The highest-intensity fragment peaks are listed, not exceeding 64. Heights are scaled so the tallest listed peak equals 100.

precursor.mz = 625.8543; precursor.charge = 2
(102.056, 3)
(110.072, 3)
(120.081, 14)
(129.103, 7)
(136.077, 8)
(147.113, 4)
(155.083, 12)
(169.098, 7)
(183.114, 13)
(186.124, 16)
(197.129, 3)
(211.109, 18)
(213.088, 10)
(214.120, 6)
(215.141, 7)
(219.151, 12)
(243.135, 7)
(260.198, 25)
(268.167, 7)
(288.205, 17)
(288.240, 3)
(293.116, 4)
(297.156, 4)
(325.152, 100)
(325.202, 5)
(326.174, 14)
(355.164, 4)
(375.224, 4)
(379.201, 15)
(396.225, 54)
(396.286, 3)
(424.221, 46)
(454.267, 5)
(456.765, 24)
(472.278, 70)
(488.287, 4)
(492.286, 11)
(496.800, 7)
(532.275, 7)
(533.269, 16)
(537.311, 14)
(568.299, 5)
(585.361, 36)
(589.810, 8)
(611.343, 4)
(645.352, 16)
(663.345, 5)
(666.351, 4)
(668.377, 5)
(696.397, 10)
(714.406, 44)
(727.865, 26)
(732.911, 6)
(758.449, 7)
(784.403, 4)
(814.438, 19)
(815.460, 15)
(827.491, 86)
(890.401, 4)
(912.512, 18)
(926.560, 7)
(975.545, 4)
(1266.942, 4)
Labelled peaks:
147.11	y1 +K
260.20	y2 +L
375.22	y3 +D
472.28	y4 +P
585.36	y5 +L
714.41	y6 +E
827.49	y7 +L
926.56	y8 +V
211.11	b2 +[-17.0265]-QV
325.15	b3 +N
424.22	b4 +V
537.31	b5 +L
666.35	b6 +E
129.10	y1-18
454.27	y4-18
696.40	y6-18
183.11	a2
297.16	a3
396.23	a4
186.12	int(VN-28)
213.09	int(PD)
214.12	int(VN)
215.14	int(LE-28)
243.14	int(LE)
326.17	int(LPD)
102.06	imm. E
Possible peptides:
  [-17.0265]-QVNVLELPDLK - confident, 99%
Modifications: cyclisation to pyroglutamate on the N-terminus; Chemical formula: C57H95N13O18; Bonds covered: 9 of 10; Protein match: Polyamine aminopropyltransferase (speE, A0A1M6L4E5); Location: 241-251

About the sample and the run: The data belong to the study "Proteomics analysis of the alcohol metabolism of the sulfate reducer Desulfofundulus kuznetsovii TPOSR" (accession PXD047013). The sample under study is from Desulfofundulus sp. TPOSR. Conditions of this sample: strain: TPOSR (DSM 110707); genome: GCF_011393055.1; material: cells; treatment: lactate (20 mM) as electron donor; time: mid-exponential phase. Digestion enzyme: trypsin. The instrument was Orbitrap Exploris 480, and the fragmentation method was HCD.